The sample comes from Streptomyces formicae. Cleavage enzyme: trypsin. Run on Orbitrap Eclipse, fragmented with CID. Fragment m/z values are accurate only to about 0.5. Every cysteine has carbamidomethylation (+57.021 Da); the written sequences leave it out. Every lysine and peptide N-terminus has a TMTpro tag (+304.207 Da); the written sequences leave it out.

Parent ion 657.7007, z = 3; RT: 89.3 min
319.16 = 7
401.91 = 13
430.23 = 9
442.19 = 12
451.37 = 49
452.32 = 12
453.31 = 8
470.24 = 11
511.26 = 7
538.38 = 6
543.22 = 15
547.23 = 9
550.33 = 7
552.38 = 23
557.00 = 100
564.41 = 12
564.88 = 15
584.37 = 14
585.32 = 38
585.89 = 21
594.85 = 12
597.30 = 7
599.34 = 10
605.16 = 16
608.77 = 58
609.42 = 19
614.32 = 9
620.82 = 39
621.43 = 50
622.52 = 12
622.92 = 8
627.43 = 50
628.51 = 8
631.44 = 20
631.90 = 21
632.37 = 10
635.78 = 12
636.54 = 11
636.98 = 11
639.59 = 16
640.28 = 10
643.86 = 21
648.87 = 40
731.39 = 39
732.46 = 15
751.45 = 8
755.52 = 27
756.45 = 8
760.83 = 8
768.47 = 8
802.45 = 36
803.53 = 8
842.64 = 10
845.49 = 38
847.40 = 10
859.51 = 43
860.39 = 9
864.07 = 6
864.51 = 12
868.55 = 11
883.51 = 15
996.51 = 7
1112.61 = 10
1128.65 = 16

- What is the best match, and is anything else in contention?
  DDPVAGPFIQPELLR [99%]

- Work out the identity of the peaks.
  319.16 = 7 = n/a
401.91 = 13 = n/a
430.23 = 9 = n/a
442.19 = 12 = n/a
451.37 = 49 = n/a
452.32 = 12 = n/a
453.31 = 8 = n/a
470.24 = 11 = n/a
511.26 = 7 = n/a
538.38 = 6 = n/a
543.22 = 15 = n/a
547.23 = 9 = n/a
550.33 = 7 = n/a
552.38 = 23 = b8++
557.00 = 100 = y9++
564.41 = 12 = n/a
564.88 = 15 = n/a
584.37 = 14 = n/a
585.32 = 38 = y10++
585.89 = 21 = n/a
594.85 = 12 = n/a
597.30 = 7 = n/a
599.34 = 10 = n/a
605.16 = 16 = n/a
608.77 = 58 = b9++
609.42 = 19 = n/a
614.32 = 9 = b3-H2O
620.82 = 39 = y11++
621.43 = 50 = n/a
622.52 = 12 = n/a
622.92 = 8 = n/a
627.43 = 50 = y5
628.51 = 8 = y5 isotope
631.44 = 20 = n/a
631.90 = 21 = n/a
632.37 = 10 = n/a
635.78 = 12 = n/a
636.54 = 11 = n/a
636.98 = 11 = n/a
639.59 = 16 = n/a
640.28 = 10 = n/a
643.86 = 21 = n/a
648.87 = 40 = n/a
731.39 = 39 = b4
732.46 = 15 = b4 isotope
751.45 = 8 = n/a
755.52 = 27 = y6
756.45 = 8 = y6 isotope
760.83 = 8 = n/a
768.47 = 8 = n/a
802.45 = 36 = b5
803.53 = 8 = b5 isotope
842.64 = 10 = b13++
845.49 = 38 = n/a
847.40 = 10 = n/a
859.51 = 43 = b6
860.39 = 9 = b6 isotope
864.07 = 6 = n/a
864.51 = 12 = n/a
868.55 = 11 = y7
883.51 = 15 = n/a
996.51 = 7 = n/a
1112.61 = 10 = y9
1128.65 = 16 = n/a

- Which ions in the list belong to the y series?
  y5, y6, y7, y9, y10 and y11.

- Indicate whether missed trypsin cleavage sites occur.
  None.

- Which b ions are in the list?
  b4, b5, b6, b8, b9 and b13.

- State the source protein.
  Heme oxygenase (KY5_2267, A0A291Q719), residues 65 to 79.